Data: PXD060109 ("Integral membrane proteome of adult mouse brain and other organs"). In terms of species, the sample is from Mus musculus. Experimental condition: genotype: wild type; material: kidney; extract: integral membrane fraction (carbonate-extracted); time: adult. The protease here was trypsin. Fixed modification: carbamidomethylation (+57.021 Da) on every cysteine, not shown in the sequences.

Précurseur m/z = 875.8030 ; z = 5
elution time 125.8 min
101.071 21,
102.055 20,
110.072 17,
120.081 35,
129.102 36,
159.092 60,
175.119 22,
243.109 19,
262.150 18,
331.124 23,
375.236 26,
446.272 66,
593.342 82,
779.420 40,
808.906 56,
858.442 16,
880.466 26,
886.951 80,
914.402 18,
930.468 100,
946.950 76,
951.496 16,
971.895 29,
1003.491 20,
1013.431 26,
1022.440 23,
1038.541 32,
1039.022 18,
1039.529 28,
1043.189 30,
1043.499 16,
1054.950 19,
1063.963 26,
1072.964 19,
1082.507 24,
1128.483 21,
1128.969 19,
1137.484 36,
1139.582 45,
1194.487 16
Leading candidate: MTVAHM(ox)WFDNQIHEADTTENQSGVSFDKTSATWFALSR
Estimated probability: 65%
Competing matches: M(ox)TVAHMWFDNQIHEADTTENQSGVSFDKTSATWFALSR, probability 35%
These differ only in where the modification sits.
Protein's organism: Mus musculus
Neutral mass: 4373.979 Da
Fragment annotation (top candidate): y1 +R = 175.12, y2 +S = 262.15, y3 +L = 375.24, y4 +A = 446.27, y5 +F = 593.34, y6 +W = 779.42, y7 +T = 880.47, y8 +A = 951.50, y9 +S = 1038.54, y10 +T = 1139.58, y14^2 = 808.91, y15^2 +V = 858.44, y16^2 +G = 886.95, y17^2 +S = 930.47, b15^2 = 914.40, b17^2 +DT = 1022.44, b18^2 +T = 1072.96, b19^2 +E = 1137.48, b17-H2O^2 = 1013.43, b18-H2O^2 = 1063.96, b19-H2O^2 = 1128.48, b19-NH3^2 = 1128.97, internal NQ = 243.11, Q immonium = 101.07, E immonium = 102.06, H immonium = 110.07, F immonium = 120.08, W immonium = 159.09